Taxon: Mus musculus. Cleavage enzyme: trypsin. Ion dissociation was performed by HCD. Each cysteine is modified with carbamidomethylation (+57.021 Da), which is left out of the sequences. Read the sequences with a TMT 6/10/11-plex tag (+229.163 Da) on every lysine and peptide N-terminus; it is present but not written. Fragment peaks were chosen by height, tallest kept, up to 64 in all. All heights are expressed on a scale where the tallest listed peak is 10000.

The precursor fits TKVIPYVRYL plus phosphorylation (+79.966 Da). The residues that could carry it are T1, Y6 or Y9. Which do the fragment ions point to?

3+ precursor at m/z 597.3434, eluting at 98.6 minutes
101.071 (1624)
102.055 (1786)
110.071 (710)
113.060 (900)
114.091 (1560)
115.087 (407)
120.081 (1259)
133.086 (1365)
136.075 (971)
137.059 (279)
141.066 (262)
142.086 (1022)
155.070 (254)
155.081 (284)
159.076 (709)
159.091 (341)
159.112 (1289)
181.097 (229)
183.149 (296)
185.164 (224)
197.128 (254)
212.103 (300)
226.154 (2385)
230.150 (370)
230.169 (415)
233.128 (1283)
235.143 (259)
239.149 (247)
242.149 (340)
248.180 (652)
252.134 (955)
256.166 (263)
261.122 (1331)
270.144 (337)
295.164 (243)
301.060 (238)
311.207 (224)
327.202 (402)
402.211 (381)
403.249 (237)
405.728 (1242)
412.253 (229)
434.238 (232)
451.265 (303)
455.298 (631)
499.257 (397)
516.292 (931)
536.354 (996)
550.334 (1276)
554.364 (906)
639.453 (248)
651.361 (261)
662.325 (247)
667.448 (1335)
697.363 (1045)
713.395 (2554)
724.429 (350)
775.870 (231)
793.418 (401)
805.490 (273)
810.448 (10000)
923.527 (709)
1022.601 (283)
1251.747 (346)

The peptide is T(+79.97)KVIPYVRYL, with the modification on T1. Placement on T1 fits y6^2 at 405.728, y5 at 713.395 and y6 at 810.448; placement on Y6 does not. A modification at T1 accounts for y4 at 550.334, y5 at 713.395 and y6 at 810.448, whereas one at Y9 does not.

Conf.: 0.90
Assigned peaks:
mz,ion
295.164,y2
451.265,y3
550.334,y4
713.395,y5
810.448,y6
405.728,y6^2
923.527,y7
1022.601,y8
114.091,y1-18
434.238,y3-17
793.418,y6-17
516.292,internal PYVR
136.075,Imm-Y
230.169,tag ion